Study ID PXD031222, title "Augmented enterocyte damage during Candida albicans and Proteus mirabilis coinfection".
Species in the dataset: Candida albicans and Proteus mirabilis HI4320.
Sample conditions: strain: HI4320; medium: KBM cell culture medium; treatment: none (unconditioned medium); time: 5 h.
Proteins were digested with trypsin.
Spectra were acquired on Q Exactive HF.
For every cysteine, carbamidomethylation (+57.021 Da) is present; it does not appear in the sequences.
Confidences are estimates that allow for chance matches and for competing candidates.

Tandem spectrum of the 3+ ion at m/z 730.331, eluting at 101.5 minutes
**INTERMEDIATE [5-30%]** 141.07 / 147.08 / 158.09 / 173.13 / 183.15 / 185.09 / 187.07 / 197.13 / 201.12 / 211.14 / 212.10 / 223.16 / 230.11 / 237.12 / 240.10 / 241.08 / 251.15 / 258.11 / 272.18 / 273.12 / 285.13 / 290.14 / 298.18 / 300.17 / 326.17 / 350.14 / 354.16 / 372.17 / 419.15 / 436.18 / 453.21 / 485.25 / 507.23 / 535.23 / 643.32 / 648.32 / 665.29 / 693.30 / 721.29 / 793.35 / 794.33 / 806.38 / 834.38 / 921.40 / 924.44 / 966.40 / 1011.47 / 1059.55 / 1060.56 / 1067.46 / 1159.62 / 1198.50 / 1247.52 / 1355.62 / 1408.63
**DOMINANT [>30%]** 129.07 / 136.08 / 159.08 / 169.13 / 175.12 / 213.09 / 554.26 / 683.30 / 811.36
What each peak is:
ion	m/z
imm. Y	136.08
y1-NH3	158.09
a2	159.08
int(IS-CO)	173.13
y1	175.12
b2	187.07
int(IS)	201.12
int(HI-CO)	223.16
int(HI)	251.15
y2-NH3	273.12
int(FH)	285.13
y2	290.14
b3	350.14
int(SFH-H2O)	354.16
int(SFH)	372.17
b4-H2O	419.15
y3	453.21
int(SFHI)	485.25
int(YSFH)	535.23
y4	554.26
y5-H2O	665.29
y5	683.30
a6	693.30
b6	721.29
y6-H2O	793.35
y6-NH3	794.33
y6	811.36
b7	834.38
b8	921.40
y7	924.44
y8	1011.47
b11-H2O	1247.52
y11	1355.62
First choice: DAYSFHISQESLQETYDR (confidence 99%)
Modifications: none
Elemental formula: C95H137N25O35
Monoisotopic mass: 2187.9709 Da
Share of listed intensity explained: 61%
Bonds covered: 13 of 17
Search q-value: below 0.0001
Organism: Proteus mirabilis
Neutral mass: 2187.971 Da
Probably co-isolated: EQPVPDIPIMTCYGSNTHK (3+, m/z 729.68): b2 258.11, y6 643.32, y7 806.38, y8 966.40, y9 1067.46, y10 1198.50, y12 1408.63